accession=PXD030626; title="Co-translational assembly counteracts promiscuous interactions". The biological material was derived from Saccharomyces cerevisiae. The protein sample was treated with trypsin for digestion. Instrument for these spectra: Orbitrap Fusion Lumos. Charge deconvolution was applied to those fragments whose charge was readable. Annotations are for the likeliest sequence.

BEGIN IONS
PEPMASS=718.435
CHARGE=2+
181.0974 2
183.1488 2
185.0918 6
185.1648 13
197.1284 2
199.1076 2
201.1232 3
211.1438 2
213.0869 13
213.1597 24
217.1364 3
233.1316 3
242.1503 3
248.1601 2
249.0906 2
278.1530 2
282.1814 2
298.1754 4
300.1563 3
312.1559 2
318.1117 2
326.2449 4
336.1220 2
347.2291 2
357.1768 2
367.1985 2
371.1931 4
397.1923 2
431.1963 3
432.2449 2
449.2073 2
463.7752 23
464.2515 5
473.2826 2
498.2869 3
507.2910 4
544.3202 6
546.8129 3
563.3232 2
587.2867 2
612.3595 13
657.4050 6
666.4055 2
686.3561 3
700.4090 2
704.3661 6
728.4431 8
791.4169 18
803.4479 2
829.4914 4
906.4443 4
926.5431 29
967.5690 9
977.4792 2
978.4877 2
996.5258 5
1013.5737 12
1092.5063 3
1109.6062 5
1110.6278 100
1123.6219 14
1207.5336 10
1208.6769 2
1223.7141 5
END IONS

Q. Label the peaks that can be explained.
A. y(4) = 473.28 | y(5) +A = 544.32 | y(6) +L = 657.41 | y(7) +A = 728.44 | y(8) +T = 829.49 | y(9) +P = 926.54 | y(9)(2+) = 463.78 | y(10) +S = 1013.57 | y(10)(2+) = 507.29 | y(11) +P = 1110.63 | y(12) +L = 1223.71 | y(12)(2+) = 612.36 | b(2) +LV = 213.16 | b(3) +L = 326.24 | y(10)-18(2+) = 498.29 | y(11)-18(2+) = 546.81 | a(2) = 185.16 | PT-18 internal = 181.10 | LP-28 internal = 183.15 | PS internal = 185.09 | PT internal = 199.11 | LP internal = 211.14 | LPS internal = 298.18 | SPTA internal = 357.18

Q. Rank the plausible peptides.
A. LVLPSPTALANLAR
Posterior probability: 99%

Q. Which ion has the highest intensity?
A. The ion y(11) gives the peak at m/z 1110.6278; it corresponds to the last 11 residues (PSPTALANLAR), charge 1+.